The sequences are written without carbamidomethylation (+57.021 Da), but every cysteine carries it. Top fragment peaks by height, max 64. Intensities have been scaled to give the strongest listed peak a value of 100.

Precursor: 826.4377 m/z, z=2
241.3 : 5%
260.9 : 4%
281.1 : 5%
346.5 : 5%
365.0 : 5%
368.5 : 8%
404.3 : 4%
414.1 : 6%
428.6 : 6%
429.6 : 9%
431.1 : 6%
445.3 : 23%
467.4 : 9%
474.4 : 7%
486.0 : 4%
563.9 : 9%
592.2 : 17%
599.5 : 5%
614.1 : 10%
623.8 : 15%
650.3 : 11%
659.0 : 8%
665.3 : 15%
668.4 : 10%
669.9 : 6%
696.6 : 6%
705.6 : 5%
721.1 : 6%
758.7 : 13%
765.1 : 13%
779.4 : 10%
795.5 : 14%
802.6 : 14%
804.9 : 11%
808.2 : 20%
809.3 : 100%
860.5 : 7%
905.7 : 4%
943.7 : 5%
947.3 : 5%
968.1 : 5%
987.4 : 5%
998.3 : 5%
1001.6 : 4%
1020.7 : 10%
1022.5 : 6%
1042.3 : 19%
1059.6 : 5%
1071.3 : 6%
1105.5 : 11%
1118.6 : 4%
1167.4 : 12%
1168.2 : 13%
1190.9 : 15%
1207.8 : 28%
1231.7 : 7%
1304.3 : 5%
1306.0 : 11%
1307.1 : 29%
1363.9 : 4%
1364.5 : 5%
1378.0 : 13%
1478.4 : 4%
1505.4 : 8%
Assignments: {"1207.8": "b12", "445.3": "y4", "592.2": "y5", "1378.0": "b14", "1020.7": "y9", "467.4": "b6-H2O", "860.5": "b9", "346.5": "y3", "705.6": "y6", "905.7": "y8"}
Potential peptides:
1. (+26)-SAAGATFDLSLFVAQK | very likely, 85%
PTMs: an acetaldehyde adduct on the N-terminus
Calculated monoisotopic mass: 1650.8617 Da
Precursor mass error: -0.5 ppm
Intensity explained: 18%
Cleavages seen: 8 of 15
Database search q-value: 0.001
Source protein: Mitochondrial import receptor subunit TOM22 homolog (TOMM22, Q9NS69)
Protein positions: 61-76
Taxon: Homo sapiens
Measured neutral mass: 1650.861 Da
Order not fixed by the main ion series: S1-F7, Q15-K16

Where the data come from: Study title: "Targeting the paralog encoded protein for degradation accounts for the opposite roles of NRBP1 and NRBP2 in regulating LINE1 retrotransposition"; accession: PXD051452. Source species: Homo sapiens. Sample details: strain: MCF-7; material: cells; extract: immunoprecipitate, in-gel trypsin digest. Digestion enzyme: trypsin. Fragment tolerance: 0.5 m/z.